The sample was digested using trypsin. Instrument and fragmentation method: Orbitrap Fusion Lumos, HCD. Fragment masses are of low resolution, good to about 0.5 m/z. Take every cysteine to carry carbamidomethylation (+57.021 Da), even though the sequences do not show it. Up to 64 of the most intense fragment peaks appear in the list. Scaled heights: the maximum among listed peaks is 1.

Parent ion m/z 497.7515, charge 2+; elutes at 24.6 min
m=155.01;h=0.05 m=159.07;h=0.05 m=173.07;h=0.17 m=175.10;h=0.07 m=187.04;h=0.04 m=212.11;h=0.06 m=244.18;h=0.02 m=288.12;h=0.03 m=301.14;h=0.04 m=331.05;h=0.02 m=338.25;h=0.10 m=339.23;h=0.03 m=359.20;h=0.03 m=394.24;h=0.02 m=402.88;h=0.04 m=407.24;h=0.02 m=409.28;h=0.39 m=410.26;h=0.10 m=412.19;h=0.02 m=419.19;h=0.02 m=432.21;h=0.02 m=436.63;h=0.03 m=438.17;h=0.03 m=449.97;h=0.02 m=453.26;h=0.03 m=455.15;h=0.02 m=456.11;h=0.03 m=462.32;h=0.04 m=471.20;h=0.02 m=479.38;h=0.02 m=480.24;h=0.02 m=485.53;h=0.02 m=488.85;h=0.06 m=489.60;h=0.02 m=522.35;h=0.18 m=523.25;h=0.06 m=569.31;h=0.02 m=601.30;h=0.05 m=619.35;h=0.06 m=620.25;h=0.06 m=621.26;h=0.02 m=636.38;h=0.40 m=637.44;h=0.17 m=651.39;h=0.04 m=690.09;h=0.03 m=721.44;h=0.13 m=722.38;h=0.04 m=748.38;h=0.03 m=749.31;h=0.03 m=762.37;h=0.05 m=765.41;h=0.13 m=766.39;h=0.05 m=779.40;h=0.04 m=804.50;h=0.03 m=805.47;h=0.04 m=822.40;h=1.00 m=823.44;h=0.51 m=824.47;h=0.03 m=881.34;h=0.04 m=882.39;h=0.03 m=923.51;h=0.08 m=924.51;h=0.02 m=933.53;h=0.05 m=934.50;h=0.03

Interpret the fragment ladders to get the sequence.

At charge 2+, a precursor m/z of 497.7515 gives a neutral mass of 993.488 Da.

y ladder (C-terminus first), start = water + proton (19.018):
y1 175.10: +156.08 = R
y2 338.25: +163.15 = Y
y3 409.28: +71.03 = A
y4 522.35: +113.07 = L/I
y5 636.38: +114.03 = N
y6 765.41: +129.03 = E
y7 822.40: +56.99 = G
y8 923.51: +101.11 = T
MH+ - last y ion: 70.99 = A

The b-ion series, read from the N-terminus, with a start of 1.007 (one proton):
b2 173.07: +172.06 = possibly A + T, or D + G
b 359.20: +186.13 = possibly W, or A + D, or E + G, or S + V

ATGENIAYR is the matched peptide, and its calculated mass is 993.488 Da. The mass differences alone cannot distinguish L from I.

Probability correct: 0.99
What each peak is: 173.07 -> b(2); 175.10 -> y(1); 212.11 -> b(3)-H2O; 338.25 -> y(2); 359.20 -> b(4); 409.28 -> y(3); 410.26 -> y(3) 13C; 455.15 -> b(5)-H2O; 456.11 -> b(5)-NH3; 522.35 -> y(4); 523.25 -> y(4) 13C; 569.31 -> b(6)-NH3; 619.35 -> y(5)-NH3; 636.38 -> y(5); 637.44 -> y(5) 13C; 748.38 -> y(6)-NH3; 765.41 -> y(6); 766.39 -> y(6) 13C; 804.50 -> y(7)-H2O; 805.47 -> y(7)-NH3; 822.40 -> y(7); 823.44 -> y(7) 13C; 923.51 -> y(8); 924.51 -> y(8) 13C